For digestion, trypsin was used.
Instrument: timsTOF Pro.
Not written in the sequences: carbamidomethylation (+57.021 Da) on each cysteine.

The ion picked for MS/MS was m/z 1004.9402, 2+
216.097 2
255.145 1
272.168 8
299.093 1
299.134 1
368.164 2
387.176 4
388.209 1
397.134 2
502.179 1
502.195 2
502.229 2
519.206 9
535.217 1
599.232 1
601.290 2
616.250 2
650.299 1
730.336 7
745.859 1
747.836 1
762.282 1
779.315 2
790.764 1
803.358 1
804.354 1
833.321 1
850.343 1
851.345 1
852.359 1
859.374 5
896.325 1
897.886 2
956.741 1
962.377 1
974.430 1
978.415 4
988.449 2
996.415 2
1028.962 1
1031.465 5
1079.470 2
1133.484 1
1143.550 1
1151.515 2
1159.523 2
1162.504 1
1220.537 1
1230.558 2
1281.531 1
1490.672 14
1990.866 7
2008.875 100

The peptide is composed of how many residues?
A total of 19 residues.

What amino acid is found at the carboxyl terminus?
Residue: arginine (R).

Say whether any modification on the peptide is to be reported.
Nope.

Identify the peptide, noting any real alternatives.
NTTSDPYAGATAEEVDDPR
Posterior probability: 0.99
Other possibilities: none

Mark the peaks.
216.097 = b2 | 255.145 = y2-NH3 | 272.168 = y2 | 299.134 = b3-H2O | 502.179 = b5-NH3 | 502.229 = y4 | 519.206 = b5 | 599.232 = b6-NH3 | 601.290 = y5 | 616.250 = b6 | 730.336 = y6 | 762.282 = b7-NH3 | 779.315 = b7 | 803.358 = y15 2+ | 833.321 = b8-NH3 | 850.343 = b8 | 859.374 = y7 | 978.415 = b10 | 996.415 = precursor-NH3 2+ | 1031.465 = y9 | 1079.470 = b11 | 1133.484 = b12-NH3 | 1159.523 = y11 | 1230.558 = y12 | 1490.672 = y14 | 2008.875 = precursor

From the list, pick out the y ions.
y2, y4, y5, y6, y7, y9, y11, y12, y14 and y15.

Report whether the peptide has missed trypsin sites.
The peptide contains none.

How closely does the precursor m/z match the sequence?
The computed m/z is 1004.9402; the error is therefore 0.0 ppm.